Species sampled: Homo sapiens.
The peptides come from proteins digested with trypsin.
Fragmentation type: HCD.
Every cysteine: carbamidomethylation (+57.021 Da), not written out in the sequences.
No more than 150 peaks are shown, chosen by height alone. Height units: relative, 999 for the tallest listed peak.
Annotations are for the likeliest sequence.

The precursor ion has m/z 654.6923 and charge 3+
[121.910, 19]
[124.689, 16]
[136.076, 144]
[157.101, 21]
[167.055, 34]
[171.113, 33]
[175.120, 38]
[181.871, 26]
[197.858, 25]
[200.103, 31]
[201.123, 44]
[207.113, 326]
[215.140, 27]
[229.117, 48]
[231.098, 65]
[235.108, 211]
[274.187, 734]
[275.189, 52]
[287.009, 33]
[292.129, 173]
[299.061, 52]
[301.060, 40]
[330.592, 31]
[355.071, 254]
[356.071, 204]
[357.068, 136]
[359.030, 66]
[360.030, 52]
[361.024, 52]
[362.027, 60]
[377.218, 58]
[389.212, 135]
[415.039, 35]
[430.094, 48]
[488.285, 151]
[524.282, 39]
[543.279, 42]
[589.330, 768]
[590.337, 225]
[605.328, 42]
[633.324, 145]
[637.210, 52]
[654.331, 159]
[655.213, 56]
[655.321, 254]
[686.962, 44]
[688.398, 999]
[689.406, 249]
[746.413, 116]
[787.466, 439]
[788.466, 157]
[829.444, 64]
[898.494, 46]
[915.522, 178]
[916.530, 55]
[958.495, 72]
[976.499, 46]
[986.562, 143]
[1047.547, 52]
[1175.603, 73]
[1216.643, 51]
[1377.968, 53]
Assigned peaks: 175.120 = y1 +R; 274.187 = y2 +V; 389.212 = y3 +D; 488.285 = y4 +V; 589.330 = y5 +T; 688.398 = y6 +V; 787.466 = y7 +V; 915.522 = y8 +Q; 986.562 = y9 +A; 1216.643 = y11 +TE; 235.108 = b2 +AY; 292.129 = b3 +G; 633.324 = b6 +IEV; 746.413 = b7 +L; 976.499 = b9 +TE; 1047.547 = b10 +A; 1175.603 = b11 +Q; 898.494 = y8-NH3; 829.444 = b8-H2O; 958.495 = b9-H2O; 207.113 = a2; 605.328 = a6; 171.113 = internal GI; 200.103 = internal AQ; 201.123 = internal VT; 215.140 = internal LT; 229.117 = internal EV; 231.098 = internal TE; 136.076 = imm Y; 275.189 = y2 iso1; 590.337 = y5 iso1; 689.406 = y6 iso1; 788.466 = y7 iso1; 916.530 = y8 iso1
What it could be: {"AYGIEVLTEAQVVTVDVR": 0.99}
Chemical formula: C87H144N22O29 | Error: +4.1 ppm | Bonds covered: 13 of 17 | Protein match: Apoptosis-inducing factor 3 (AIFM3, Q96NN9) | Position in protein: 259-276 | Organism: Homo sapiens | Precursor neutral mass: 1961.055 Da | Stretches of unproven order: A1-Y2, I4-V6, T8-E9